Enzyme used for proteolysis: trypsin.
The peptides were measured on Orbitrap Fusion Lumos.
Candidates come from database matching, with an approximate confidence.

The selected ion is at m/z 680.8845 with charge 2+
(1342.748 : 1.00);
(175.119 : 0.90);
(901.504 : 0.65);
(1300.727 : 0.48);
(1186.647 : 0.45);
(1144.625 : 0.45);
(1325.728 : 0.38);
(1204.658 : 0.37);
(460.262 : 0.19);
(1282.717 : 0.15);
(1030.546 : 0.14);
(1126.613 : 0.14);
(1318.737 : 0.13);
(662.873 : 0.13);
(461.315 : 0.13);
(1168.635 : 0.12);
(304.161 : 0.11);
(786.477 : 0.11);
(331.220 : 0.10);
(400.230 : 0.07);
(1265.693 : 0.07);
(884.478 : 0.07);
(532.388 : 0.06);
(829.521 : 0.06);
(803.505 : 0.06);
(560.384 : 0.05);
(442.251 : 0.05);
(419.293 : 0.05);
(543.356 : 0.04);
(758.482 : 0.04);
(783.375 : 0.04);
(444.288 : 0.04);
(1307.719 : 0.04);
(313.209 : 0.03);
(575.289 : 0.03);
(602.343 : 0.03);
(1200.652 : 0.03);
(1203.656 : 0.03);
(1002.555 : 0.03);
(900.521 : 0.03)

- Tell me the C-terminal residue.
  That is arginine (R).

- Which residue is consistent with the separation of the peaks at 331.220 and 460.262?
  Gap 129.042: glutamate (E), residue mass 129.043.

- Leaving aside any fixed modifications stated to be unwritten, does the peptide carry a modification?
  Yes, it carries a TMTpro tag on the N-terminus.

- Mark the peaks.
  y(1) +R	175.119
y(2) +R	331.220
y(3) +E	460.262
y(4) +D	575.289
b(1) +[+304.2071]-R	461.315
b(2) +V	560.384
b(4) +PE	786.477
b(5) +D	901.504
b(6) +E	1030.546
b(7) +R	1186.647
y(2)-H2O	313.209
y(3)-H2O	442.251
y(6)-H2O	783.375
b(2)-NH3	543.356
b(5)-NH3	884.478
b(7)-H2O	1168.635
a(2)	532.388
a(4)	758.482
a(6)	1002.555

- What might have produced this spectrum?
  {"[+304.2071]-RVPEDERR": 0.99}

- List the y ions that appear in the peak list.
  y1, y2, y3 and y4.

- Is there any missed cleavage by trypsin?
  2 in total, after R1 and R7.

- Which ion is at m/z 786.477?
  The ion observed at m/z 786.477 is b(4). It represents the first 4 residues (RVPE), charge 1+.